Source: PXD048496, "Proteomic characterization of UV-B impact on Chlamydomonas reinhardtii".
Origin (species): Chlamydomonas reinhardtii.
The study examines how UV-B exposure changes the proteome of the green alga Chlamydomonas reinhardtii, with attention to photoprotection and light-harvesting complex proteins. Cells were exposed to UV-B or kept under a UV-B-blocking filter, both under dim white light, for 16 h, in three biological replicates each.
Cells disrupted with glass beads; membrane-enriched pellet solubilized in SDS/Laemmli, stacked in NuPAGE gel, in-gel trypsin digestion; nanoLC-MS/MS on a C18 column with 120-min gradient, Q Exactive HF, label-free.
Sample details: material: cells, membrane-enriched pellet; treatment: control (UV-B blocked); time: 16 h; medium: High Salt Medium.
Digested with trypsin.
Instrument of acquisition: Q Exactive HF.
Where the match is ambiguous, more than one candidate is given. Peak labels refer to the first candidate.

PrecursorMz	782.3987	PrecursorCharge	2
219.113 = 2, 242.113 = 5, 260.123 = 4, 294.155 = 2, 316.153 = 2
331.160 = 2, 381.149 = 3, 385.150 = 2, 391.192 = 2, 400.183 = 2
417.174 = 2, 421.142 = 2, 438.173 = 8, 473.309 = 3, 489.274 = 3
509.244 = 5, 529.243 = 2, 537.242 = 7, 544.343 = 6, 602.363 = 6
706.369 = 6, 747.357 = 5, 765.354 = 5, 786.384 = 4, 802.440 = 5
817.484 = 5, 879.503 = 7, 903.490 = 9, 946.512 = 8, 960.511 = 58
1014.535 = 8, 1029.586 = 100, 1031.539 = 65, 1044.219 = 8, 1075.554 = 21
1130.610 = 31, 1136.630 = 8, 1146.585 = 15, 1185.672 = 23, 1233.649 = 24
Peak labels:
y4	473.309
y5 +A	544.343
y8 +SSV	817.484
y9 +E	946.512
y10 +E	1075.554
y11 +A	1146.585
y12 +S	1233.649
b3 +TSA	260.123
b4 +A	331.160
b3-18	242.113
b5-18	400.183
First choice: TSAASAEESSVANLVK 99%
PTMs: none | Chemical formula: C64H110N18O27 | Mass error: +2.6 ppm | Bonds covered: 8 of 15 | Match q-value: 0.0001 | Source protein: Uncharacterized protein (CHLRE_02g079800v5, A0A2K3E0I6) | Position in protein: 21-36 | Species: Chlamydomonas reinhardtii | Order not fixed by the main ion series: T1-A3, S9-V11, N13-K16